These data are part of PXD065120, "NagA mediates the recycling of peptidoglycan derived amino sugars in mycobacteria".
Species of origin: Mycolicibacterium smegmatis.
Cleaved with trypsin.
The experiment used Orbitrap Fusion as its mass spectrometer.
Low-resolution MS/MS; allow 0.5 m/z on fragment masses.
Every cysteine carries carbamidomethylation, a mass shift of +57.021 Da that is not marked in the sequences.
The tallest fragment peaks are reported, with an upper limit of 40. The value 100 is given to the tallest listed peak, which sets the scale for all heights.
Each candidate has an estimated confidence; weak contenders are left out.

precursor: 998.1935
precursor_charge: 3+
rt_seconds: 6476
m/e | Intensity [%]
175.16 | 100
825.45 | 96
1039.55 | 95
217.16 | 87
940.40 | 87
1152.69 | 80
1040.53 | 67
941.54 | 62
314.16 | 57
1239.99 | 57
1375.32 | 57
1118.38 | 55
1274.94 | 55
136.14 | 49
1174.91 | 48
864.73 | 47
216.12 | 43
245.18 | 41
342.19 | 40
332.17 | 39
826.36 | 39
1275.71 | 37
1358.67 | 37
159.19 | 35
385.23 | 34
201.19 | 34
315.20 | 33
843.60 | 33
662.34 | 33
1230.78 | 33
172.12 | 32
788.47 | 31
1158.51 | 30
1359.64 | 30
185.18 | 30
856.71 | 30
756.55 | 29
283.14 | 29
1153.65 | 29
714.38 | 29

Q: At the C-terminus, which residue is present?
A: Arginine, R.

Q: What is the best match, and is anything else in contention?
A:
  MLSLAEISDRLEIQQLLVDYSTAIDR 99%

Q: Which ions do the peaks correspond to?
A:
136.14 imm Y
175.16 y1
217.16 a2
245.18 b2
314.16 b3-18
332.17 b3
662.34 y6
825.45 y7
826.36 y7 13C
864.73 b15^2+
940.40 y8
941.54 y8 13C
1039.55 y9
1040.53 y9 13C
1118.38 y19^2+
1152.69 y10
1153.65 y10 13C
1174.91 y20^2+
1274.94 y22^2+
1358.67 b12
1359.64 b12 13C